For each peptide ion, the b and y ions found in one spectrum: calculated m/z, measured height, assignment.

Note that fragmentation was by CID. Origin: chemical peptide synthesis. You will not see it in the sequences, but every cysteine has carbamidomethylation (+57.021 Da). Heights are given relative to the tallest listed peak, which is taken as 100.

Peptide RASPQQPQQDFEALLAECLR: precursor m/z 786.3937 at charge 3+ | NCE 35
228.146 1 b2
270.648 1 b5(2+)
288.203 2 y2
289.142 2 y4(2+)
315.178 1 b3
334.677 1 b6(2+)
381.202 1 y6(2+)
383.204 1 b7(2+)
412.230 1 b4
437.744 1 y7(2+)
447.233 1 b8(2+)
448.234 15 y3
473.263 1 y8(2+)
511.262 2 b9(2+)
540.289 3 b5
568.776 1 b10(2+)
577.276 45 y4
611.318 1 y10(2+)
642.310 7 b11(2+)
648.313 60 y5
668.347 13 b6
706.831 13 b12(2+)
732.861 1 y12(2+)
742.350 20 b13(2+)
761.397 31 y6
765.400 2 b7
798.892 29 b14(2+)
845.417 13 y14(2+)
855.434 100 b15(2+)
874.482 10 y7
890.952 76 b16(2+)
893.459 2 b8
909.446 2 y15(2+)
945.519 7 y8
955.474 29 b17(2+)
1022.002 2 y17(2+)
1035.489 9 b18(2+)
1065.518 2 y18(2+)
1074.561 4 y9
1101.036 1 y19(2+)
1136.544 2 b10
1221.630 1 y10
1283.613 1 b11
1336.657 1 y11
1412.655 1 b12
1464.715 1 y12
1483.692 1 b13
1592.774 1 y13
1596.776 1 b14
1689.827 1 y14
1709.861 1 b15

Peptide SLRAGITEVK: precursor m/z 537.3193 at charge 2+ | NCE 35
201.123 1 b2
243.145 1 b5(2+)
246.181 28 y2
295.181 1 y5(2+)
299.687 1 b6(2+)
350.211 1 b7(2+)
357.224 6 b3
359.211 1 y7(2+)
375.224 1 y3
414.732 4 b8(2+)
428.262 2 b4
437.261 1 y8(2+)
464.267 1 b9(2+)
476.271 4 y4
485.283 1 b5
493.803 1 y9(2+)
589.356 1 y5
598.367 7 b6
646.377 1 y6
699.415 6 b7
717.414 5 y7
828.457 100 b8
873.515 1 y8
927.526 33 b9

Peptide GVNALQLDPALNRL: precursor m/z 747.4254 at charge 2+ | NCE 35
271.140 4 b3
288.203 4 y2
342.177 8 b4
402.246 14 y3
455.261 17 b5
456.269 3 y8(2+)
515.330 11 y4
520.298 1 y9(2+)
576.840 2 y10(2+)
583.320 14 b6
586.367 3 y5
612.359 1 y11(2+)
669.380 7 y12(2+)
681.878 48 b13(2+)
683.420 100 y6
696.404 35 b7
798.447 67 y7
811.431 37 b8
908.484 3 b9
911.531 46 y8
979.521 7 b10
1039.589 53 y9
1092.605 16 b11
1152.674 12 y10
1206.648 4 b12
1223.711 3 y11
1337.754 1 y12
1362.749 1 b13

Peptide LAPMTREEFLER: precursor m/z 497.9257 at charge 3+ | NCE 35
175.119 1 y1
185.128 11 b2
209.126 1 y3(2+)
282.181 1 b3
304.162 1 y2
335.689 1 b6(2+)
347.182 1 y5(2+)
400.210 1 b7(2+)
411.703 1 y6(2+)
413.222 1 b4
417.246 1 y3
464.731 5 b8(2+)
489.754 1 y7(2+)
514.269 1 b5
538.266 2 b9(2+)
540.278 2 y8(2+)
564.314 2 y4
594.808 1 b10(2+)
605.798 2 y9(2+)
654.324 100 y10(2+)
659.329 1 b11(2+)
670.370 1 b6
689.843 4 y11(2+)
693.357 2 y5
799.413 1 b7
822.399 1 y6
928.456 1 b8

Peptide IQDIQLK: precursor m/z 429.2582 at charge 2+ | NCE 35
147.113 1 y1
242.150 24 b2
251.173 1 y4(2+)
260.197 3 y2
357.177 6 b3
372.716 7 y6(2+)
388.255 3 y3
470.261 2 b4
501.340 7 y4
598.320 1 b5
616.366 100 y5
711.404 2 b6
744.425 19 y6

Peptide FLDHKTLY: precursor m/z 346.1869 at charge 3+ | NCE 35
182.081 19 y1
257.126 5 b4(2+)
261.160 5 b2
295.165 1 y2
321.174 1 b5(2+)
331.187 42 y5(2+)
371.698 1 b6(2+)
376.187 1 b3
388.701 49 y6(2+)
396.213 1 y3
428.240 26 b7(2+)
445.243 100 y7(2+)
513.246 1 b4
524.308 3 y4
641.341 1 b5
661.367 1 y5
742.388 1 b6
776.394 1 y6

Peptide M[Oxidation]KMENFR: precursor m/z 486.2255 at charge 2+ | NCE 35
175.119 3 y1
276.138 15 b2
283.140 1 y4(2+)
322.187 7 y2
348.660 1 y5(2+)
399.170 1 b6(2+)
407.178 16 b3
412.708 8 y6(2+)
436.230 17 y3
536.221 4 b4
565.273 45 y4
650.264 2 b5
696.313 100 y5
797.332 2 b6
824.408 5 y6

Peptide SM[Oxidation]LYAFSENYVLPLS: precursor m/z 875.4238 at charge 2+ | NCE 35
316.187 33 y3
348.159 3 b3
429.271 23 y4
511.222 6 b4
528.339 3 y5
582.259 5 b5
691.403 4 y6
729.328 31 b6
805.445 7 y7
816.360 4 b7
934.488 3 y8
945.402 6 b8
1021.520 38 y9
1059.445 4 b9
1168.589 9 y10
1222.509 7 b10
1239.626 12 y11
1321.577 37 b11
1402.689 4 y12
1434.661 100 b12
1515.773 2 y13
1531.714 1 b13
1644.798 1 b14